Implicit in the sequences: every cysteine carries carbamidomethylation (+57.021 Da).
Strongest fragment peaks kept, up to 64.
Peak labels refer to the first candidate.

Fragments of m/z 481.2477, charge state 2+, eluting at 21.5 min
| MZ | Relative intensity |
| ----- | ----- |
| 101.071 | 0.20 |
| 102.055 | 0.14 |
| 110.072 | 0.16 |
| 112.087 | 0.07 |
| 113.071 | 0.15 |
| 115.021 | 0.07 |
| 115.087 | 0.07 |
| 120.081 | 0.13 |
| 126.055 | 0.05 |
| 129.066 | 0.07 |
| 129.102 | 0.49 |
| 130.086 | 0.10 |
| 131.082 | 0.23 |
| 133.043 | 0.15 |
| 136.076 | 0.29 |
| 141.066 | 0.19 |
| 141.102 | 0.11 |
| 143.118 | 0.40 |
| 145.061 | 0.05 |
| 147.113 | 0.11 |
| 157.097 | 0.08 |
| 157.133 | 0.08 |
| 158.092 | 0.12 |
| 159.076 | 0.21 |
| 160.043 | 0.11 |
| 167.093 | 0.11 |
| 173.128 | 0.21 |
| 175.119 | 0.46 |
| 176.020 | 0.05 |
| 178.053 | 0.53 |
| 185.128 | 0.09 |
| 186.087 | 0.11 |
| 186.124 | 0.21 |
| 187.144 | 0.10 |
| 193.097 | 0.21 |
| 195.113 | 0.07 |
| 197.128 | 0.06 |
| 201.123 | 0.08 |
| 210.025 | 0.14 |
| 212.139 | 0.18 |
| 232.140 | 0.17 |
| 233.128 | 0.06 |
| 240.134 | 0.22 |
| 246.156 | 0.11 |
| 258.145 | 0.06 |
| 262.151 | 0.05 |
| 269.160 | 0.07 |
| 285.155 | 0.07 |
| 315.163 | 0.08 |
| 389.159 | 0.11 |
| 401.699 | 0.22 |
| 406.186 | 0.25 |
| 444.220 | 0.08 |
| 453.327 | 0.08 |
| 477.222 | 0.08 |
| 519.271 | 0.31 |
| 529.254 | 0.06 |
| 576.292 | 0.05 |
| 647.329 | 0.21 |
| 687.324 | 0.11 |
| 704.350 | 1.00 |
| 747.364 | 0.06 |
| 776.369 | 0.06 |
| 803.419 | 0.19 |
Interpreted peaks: 175.12 -> y1, 246.16 -> y2, 406.19 -> y3, 519.27 -> y4, 647.33 -> y5, 704.35 -> y6, 803.42 -> y7, 159.08 -> b2, 258.15 -> b3, 315.16 -> b4, 158.09 -> y1-NH3, 389.16 -> y3-NH3, 687.32 -> y6-NH3, 444.22 -> y8-NH3^2, 141.07 -> b2-H2O, 240.13 -> b3-H2O, 131.08 -> a2, 285.16 -> int(VGQ), 101.07 -> immonium Q, 112.09 -> immonium R-NH3, 133.04 -> immonium C(cam)
Candidates:
* GTVGQICAR: 99%
PTMs: only the fixed ones
Calculated mass: 960.4811 Da
Precursor error: -0.3 ppm
Bonds covered: 7 of 8
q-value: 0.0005
Neutral mass: 960.481 Da

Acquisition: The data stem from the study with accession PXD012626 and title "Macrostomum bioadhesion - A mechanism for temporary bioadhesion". Sample species: Macrostomum lignano. The sample: strain: DV1; material: adhesive footprints. Protease for the digest: trypsin. The instrument in this experiment was Q Exactive; ions were fragmented by HCD.